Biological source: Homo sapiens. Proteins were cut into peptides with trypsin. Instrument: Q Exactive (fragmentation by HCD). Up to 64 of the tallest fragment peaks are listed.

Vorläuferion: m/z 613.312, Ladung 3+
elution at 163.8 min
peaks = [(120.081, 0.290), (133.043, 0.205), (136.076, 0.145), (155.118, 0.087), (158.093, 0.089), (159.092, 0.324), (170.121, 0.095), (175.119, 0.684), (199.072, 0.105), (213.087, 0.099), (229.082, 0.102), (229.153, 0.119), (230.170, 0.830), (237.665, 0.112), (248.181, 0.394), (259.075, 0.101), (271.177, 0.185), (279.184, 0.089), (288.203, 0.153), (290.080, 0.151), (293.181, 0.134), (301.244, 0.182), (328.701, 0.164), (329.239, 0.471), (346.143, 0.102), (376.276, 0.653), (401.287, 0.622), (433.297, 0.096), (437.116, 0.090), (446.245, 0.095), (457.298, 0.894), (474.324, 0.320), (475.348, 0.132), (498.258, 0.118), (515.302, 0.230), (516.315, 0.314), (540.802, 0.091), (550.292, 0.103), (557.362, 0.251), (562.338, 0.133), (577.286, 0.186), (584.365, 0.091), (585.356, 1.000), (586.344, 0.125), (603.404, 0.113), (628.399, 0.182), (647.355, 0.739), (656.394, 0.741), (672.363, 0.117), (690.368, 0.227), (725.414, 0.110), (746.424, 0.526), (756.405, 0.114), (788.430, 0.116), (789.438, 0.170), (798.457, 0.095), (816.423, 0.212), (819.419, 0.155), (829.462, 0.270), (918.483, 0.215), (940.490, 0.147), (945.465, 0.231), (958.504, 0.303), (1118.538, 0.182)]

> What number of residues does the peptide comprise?
Peptide length = 13 residues.

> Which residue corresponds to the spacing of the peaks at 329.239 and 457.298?
The residue mass of glutamine (Q) is 128.059, which matches the gap of 128.059.

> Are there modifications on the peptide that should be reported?
Yes. On the peptide: a TMT 6/10/11-plex tag on the N-terminus, carbamidomethylation on C5 and oxidation on M7.

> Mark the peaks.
[(133.043, "immonium C(cam)"), (158.093, "y1-NH3"), (175.119, "y1"), (230.170, "cleaved tag"), (271.177, "y2-NH3"), (288.203, "y2"), (290.080, "internal-C[Carbamidomethyl]E"), (301.244, "a1"), (329.239, "b1"), (346.143, "internal-VMD"), (401.287, "y3"), (437.116, "internal-C[Carbamidomethyl]EM[Oxidation]"), (457.298, "b2"), (516.315, "y4"), (557.362, "a3"), (585.356, "b3"), (628.399, "a4"), (647.355, "y5"), (656.394, "b4"), (746.424, "y6"), (788.430, "a5"), (816.423, "b5"), (829.462, "y7-CH4SO"), (945.465, "b6"), (958.504, "y8-CH4SO"), (1118.538, "y9-CH4SO")]

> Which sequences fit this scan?
[TMT6plex]-VQQAC[Carbamidomethyl]EM[Oxidation]VMDILR
Probability: 0.99

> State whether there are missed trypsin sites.
It has none.

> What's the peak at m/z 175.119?
m/z 175.119: y1, the last residue (R), charge 1+.

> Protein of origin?
Far upstream element-binding protein 2 (KHSRP, Q92945), residues 292 to 304.